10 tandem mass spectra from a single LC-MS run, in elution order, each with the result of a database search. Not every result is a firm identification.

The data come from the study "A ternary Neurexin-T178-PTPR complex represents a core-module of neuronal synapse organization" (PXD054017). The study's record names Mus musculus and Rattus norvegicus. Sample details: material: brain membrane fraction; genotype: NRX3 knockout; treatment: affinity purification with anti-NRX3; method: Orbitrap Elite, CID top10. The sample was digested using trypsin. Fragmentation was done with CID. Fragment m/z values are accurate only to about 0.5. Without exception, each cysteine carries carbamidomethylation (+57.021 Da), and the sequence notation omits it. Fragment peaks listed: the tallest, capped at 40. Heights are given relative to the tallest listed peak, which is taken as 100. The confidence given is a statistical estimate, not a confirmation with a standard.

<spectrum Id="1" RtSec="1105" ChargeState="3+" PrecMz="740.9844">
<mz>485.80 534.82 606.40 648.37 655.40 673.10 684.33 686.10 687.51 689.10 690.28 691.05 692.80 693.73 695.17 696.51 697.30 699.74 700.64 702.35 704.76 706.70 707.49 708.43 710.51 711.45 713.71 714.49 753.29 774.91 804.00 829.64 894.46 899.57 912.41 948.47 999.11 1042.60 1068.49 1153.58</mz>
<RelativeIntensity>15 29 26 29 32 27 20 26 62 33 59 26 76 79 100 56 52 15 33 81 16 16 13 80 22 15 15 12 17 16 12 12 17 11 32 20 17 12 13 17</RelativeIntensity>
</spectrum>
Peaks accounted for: no assignments
Best hit: none found

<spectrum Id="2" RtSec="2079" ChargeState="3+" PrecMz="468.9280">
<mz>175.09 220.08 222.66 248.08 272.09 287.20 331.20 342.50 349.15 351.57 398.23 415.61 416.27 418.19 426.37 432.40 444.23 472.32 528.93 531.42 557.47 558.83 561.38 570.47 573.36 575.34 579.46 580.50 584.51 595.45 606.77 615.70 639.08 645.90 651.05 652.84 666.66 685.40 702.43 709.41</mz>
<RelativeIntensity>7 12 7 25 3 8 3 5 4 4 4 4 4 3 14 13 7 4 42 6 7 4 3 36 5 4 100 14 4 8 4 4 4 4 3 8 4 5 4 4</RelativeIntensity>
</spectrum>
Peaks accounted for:
y4+ 573.36
y4++ 287.20
y5+ 702.43
y8++ 528.93
y9++ 570.47
y10++ 639.08
b3+ 349.15
b5+ 575.34
b2-H2O+ 248.08
y3-H2O+ or y10+++ 426.37
Best hit: QHT[Dehydrated]LLQEELRR - 85%
Share of listed intensity explained: 36%
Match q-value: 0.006
Taxon: Mus musculus

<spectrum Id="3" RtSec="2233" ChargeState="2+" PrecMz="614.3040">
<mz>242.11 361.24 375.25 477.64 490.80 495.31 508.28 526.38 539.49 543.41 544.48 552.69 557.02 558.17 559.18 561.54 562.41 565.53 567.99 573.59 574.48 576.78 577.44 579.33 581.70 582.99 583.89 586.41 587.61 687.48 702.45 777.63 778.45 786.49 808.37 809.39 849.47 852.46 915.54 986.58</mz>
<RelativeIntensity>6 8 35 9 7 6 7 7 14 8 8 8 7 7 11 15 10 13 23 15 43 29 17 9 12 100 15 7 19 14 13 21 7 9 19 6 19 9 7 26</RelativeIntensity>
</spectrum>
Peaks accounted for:
y5+ 574.48
y6+ 702.45
b5+ 526.38
y9-H2O++ 495.31
b5-H2O+ 508.28
y7+ or b8-H2O+ 849.47
Best hit: YGGTFQNVS[Formyl]VK - 35%

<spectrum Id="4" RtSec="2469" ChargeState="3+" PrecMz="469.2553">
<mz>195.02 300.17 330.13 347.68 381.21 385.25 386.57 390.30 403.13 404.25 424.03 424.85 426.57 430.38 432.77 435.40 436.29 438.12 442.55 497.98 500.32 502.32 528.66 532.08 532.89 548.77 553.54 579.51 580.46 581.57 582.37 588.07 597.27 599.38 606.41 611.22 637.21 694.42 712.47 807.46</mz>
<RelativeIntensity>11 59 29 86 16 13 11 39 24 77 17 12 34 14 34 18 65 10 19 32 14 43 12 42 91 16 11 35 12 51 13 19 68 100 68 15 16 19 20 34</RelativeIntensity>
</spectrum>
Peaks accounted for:
y3+ 403.13
y4+ 502.32
y5+ 599.38
y5++ 300.17
y6+ 712.47
y9++ 548.77
y10++ 606.41
b2+ 195.02
b6++ 347.68
b7+ 807.46
b7++ 404.25
y3-H2O+ 385.25
b6+ or y6-H2O+ 694.42
Best hit: GHDRLDLPVT[Formyl]VR - 85%
Share of listed intensity explained: 43%
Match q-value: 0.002

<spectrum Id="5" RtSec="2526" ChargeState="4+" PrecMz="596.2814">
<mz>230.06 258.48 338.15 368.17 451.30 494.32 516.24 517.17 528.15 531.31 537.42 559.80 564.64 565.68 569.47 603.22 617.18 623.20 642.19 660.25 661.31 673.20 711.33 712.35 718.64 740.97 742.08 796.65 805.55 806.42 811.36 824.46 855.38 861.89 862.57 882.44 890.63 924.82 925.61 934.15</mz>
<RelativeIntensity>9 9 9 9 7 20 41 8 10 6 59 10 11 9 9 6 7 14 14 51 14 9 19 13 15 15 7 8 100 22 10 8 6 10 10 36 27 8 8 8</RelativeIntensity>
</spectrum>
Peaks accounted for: no assignments
Best hit: no confident match

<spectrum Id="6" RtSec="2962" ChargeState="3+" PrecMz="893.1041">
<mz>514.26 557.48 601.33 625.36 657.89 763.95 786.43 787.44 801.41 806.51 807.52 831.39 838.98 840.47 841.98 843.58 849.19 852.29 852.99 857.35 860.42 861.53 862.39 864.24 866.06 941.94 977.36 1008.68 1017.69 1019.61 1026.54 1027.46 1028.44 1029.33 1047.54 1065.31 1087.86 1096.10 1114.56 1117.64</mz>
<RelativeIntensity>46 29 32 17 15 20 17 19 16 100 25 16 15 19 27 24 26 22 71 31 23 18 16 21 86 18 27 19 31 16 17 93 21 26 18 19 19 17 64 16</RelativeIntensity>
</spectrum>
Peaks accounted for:
y6+ 601.33
y8+ 786.43
y11+ 1027.46
y11++ 514.26
y12+ 1114.56
y14++ 657.89
y17++ 806.51
y21++ 1017.69
b8+ 801.41
b6-H2O+ 625.36
b10-H2O+ 1047.54
y11+ isotope 1028.44
Best hit: GELETLGTTYPAETVSPGSNAPQTGAK selected as M+1 - 90%
Share of listed intensity explained: 40%
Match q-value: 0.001
Taxon: Mus musculus

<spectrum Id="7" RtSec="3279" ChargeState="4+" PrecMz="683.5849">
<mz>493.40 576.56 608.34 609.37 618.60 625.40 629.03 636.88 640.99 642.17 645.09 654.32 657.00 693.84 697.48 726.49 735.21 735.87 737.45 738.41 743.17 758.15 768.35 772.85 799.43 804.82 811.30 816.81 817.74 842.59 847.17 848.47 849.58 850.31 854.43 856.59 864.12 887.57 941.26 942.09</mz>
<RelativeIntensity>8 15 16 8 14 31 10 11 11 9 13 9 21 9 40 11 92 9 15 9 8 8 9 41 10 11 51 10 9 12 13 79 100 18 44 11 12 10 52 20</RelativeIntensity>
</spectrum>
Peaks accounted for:
y4+ 493.40
y5+ 608.34
y6+ 737.45
y7+ 850.31
y14++ 816.81
y20+++ 811.30
y21+++ 854.43
b7+ 799.43
b12++ 726.49
b16++ 941.26
y5+ isotope 609.37
y6+ isotope 738.41
Best hit: AVEEKIEWLESHQDADIEDFKAK selected as M+1 - 85% / AVEEKIEWLESHQ[Deamidated]DADIEDFKAK - 5%
Share of listed intensity explained: 28%

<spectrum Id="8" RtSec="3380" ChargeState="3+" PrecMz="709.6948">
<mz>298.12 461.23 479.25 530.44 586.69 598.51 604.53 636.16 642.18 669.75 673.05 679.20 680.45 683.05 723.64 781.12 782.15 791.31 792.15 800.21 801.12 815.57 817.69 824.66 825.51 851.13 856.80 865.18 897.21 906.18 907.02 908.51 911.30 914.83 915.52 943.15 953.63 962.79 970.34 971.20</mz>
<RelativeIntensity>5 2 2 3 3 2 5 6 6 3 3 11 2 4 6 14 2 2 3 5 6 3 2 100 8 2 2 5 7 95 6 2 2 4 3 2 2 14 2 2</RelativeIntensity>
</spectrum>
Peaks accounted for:
y7+ 815.57
y9++ 530.44
y12++ 723.64
y13++ 781.12
y14++ 824.66
y15++ 906.18
y16++ 962.79
b4+ 479.25
b3-H2O+ 298.12
b4-H2O+ 461.23
Best hit: N[Deamidated]SLYSDCIIEDKTVVLQK selected as M+1 - 90%
Share of listed intensity explained: 68%

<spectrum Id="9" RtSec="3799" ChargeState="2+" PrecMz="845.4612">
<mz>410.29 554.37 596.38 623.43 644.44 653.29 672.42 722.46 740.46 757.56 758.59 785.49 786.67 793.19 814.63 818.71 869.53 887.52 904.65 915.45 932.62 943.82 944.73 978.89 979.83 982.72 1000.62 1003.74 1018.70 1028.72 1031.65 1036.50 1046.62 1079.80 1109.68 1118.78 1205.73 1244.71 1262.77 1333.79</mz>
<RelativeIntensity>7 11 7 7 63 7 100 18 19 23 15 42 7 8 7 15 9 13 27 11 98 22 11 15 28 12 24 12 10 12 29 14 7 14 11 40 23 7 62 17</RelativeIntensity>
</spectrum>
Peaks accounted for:
y6+ 672.42
y7+ 785.49
y8+ 932.62
y9+ 1031.65
y10+ 1118.78
y11+ 1205.73
y12+ 1262.77
y13+ 1333.79
b11+ 1018.70
y12-H2O+ 1244.71
b5-H2O+ 410.29
b7-H2O+ 554.37
b9-H2O+ 740.46
b10-H2O+ 887.52
b11-H2O+ 1000.62
y7+ isotope 786.67
Best hit: VGSLAGSSVFLPVS[Formyl]VSR - 40% / VGSLAGSSVFLPVSVS[Formyl]R - 40%

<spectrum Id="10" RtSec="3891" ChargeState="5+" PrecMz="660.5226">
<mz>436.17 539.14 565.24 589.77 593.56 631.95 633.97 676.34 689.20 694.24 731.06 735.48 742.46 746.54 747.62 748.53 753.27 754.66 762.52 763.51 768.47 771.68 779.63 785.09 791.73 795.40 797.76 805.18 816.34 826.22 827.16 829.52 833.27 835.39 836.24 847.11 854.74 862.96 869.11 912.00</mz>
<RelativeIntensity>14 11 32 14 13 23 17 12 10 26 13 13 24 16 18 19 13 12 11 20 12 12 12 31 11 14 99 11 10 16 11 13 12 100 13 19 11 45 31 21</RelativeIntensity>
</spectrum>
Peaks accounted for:
y3+ 436.17
y4+ 565.24
y5+ 694.24
y6+ 795.40
y12++ 768.47
b10++ 589.77
b21+++ 797.76
b22+++ 835.39
Best hit: DLNHLLQQESGNRGAEHFTIELTEENFR selected as M+1 - 90%
Share of listed intensity explained: 37%
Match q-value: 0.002